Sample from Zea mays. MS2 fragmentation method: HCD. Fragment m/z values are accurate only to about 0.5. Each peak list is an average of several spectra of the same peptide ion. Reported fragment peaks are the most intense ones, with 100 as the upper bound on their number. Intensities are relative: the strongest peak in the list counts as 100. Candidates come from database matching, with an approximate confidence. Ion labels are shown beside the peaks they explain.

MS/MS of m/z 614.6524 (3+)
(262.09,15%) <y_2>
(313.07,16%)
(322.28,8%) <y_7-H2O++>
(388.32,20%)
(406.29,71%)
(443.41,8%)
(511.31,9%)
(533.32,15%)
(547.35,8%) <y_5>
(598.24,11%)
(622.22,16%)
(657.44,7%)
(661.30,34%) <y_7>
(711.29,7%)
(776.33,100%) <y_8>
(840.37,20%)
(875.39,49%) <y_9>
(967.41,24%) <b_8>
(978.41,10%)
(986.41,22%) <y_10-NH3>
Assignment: KAHLM(ox)EIQVN(deam)GGTIADK
Confidence in the match: very likely, 90%
Could also be: none
Residues the ladder does not order: K1-Q8, T13-A15, D16-K17